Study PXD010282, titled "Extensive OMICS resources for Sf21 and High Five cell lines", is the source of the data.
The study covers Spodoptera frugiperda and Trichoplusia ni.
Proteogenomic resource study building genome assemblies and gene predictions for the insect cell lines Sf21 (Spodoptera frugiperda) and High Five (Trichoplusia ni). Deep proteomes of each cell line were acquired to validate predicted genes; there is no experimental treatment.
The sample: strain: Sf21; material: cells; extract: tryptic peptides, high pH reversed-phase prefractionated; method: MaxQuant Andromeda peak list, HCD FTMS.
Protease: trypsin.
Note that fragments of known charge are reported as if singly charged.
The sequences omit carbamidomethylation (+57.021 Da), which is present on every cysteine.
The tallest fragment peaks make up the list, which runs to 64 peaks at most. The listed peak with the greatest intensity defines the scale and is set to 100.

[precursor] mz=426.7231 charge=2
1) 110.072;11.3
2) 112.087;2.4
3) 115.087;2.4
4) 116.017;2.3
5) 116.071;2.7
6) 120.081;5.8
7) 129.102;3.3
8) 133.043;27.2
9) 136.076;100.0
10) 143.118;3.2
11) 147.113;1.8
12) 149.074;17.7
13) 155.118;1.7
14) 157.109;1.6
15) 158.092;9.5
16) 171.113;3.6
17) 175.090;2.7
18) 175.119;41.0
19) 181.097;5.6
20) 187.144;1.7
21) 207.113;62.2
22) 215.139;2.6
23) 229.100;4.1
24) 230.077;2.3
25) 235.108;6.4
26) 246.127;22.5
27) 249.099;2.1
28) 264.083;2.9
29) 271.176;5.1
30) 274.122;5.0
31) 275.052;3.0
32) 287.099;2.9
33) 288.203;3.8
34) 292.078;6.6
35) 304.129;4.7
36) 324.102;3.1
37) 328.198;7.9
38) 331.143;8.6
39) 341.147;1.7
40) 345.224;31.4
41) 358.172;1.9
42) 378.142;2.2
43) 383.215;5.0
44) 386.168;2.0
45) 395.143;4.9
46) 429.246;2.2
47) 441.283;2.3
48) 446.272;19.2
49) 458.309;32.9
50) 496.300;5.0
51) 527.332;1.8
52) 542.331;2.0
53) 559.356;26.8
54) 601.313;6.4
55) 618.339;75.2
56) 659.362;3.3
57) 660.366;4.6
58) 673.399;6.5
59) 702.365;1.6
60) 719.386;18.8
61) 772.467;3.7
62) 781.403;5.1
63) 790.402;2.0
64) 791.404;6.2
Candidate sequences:
- AYCIGLR (confidence 99%)
Calculated monoisotopic mass: 851.4324 Da
Precursor mass error: -0.8 ppm
Share of listed intensity explained: 70%
Bond coverage: 6 of 6
Residues the ladder does not order: none
Fragment annotation:
136.08 imm(Y)
618.34 y5+
207.11 a2+
175.12 y1+
458.31 y4+
345.22 y3+
133.04 imm(C(cam))
246.13 internal CI-CO
158.09 y1-NH3+
331.14 internal CIG
328.20 y3-NH3+
601.31 y5-NH3+
235.11 b2+
271.18 y2-NH3+
781.40 y6+
274.12 internal CI
395.14 b3+
288.20 y2+
171.11 internal IG
143.12 internal IG-CO
324.10 internal YC
112.09 imm(R-NH3)
441.28 y4-NH3+
157.11 y1-H2O+